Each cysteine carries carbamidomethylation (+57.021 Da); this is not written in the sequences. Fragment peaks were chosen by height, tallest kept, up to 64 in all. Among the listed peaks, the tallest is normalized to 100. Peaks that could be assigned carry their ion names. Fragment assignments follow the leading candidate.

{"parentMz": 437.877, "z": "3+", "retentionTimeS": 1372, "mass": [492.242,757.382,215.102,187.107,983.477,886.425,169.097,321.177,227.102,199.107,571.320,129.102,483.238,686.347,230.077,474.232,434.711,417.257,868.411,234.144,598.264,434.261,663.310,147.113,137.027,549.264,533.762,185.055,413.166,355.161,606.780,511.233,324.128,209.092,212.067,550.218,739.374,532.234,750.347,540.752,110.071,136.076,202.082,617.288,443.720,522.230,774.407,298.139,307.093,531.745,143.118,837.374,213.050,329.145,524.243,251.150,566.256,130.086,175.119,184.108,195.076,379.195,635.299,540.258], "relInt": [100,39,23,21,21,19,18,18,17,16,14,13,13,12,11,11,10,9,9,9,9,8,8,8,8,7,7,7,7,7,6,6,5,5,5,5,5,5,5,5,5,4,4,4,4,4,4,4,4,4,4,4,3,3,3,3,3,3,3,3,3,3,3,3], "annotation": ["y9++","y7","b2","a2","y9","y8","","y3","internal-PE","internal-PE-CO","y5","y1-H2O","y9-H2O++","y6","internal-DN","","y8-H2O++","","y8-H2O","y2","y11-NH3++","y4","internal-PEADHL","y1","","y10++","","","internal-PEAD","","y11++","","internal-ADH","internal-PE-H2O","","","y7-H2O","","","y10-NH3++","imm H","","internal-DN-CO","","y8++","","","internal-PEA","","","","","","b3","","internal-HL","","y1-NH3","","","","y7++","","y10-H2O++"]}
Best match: VDNPEADHLSSK (0.99)
PTMs: none; Molecular formula: C54H86N16O22; Monoisotopic mass: 1310.6103 Da; Bonds covered: 11 of 11; Organism: Homo sapiens; Order not shown by the fragments: none

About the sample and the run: The origin of the sample is Homo sapiens. The proteins had been digested by trypsin. Fragmentation method: HCD.